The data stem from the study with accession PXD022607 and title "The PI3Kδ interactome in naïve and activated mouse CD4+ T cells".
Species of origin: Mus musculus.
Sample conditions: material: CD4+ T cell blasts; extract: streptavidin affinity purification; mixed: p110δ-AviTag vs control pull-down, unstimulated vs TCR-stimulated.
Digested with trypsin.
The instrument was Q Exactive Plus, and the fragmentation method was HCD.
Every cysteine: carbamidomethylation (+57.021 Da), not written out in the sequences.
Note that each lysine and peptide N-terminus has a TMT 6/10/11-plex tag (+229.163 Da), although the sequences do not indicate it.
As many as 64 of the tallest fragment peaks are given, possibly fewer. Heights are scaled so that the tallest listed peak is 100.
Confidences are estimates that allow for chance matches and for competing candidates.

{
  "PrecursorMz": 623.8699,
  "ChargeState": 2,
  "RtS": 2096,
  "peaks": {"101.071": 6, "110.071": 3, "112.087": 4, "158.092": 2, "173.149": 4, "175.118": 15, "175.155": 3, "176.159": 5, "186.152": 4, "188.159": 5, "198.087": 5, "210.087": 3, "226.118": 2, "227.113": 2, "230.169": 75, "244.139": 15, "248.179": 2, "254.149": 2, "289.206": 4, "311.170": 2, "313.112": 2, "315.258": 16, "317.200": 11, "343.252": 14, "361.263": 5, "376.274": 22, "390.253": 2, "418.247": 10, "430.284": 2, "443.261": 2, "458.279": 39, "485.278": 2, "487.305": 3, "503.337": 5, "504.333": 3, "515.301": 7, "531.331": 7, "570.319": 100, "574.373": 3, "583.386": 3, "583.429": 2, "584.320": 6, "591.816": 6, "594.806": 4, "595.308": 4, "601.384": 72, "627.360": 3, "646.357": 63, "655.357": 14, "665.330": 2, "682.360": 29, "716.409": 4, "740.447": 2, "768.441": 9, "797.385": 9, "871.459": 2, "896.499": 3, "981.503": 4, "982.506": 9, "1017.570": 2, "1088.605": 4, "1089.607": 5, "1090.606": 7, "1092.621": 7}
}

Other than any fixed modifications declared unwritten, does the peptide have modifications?
None to report.

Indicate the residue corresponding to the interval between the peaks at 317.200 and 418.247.
The gap equals 101.047 and corresponds to threonine (T), which has a residue mass of 101.048.

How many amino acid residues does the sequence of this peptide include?
7 residues in total.

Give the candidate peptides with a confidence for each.
STLDPQK
Confidence: confident
Alternatives: none in contention

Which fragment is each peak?
101.071	Q immonium
230.169	tag ion
289.206	a1
317.200	b1
376.274	y1
390.253	a2
418.247	b2
487.305	y2-NH3
503.337	a3
504.333	y2
531.331	b3
601.384	y3
646.357	b4
716.409	y4
871.459	b6

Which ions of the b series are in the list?
b1, b2, b3, b4 and b6.

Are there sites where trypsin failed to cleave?
No, none.

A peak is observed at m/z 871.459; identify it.
The peak at m/z 871.459 is b6: the first 6 residues (STLDPQ), charge 1+.

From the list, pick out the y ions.
y1, y2, y3 and y4.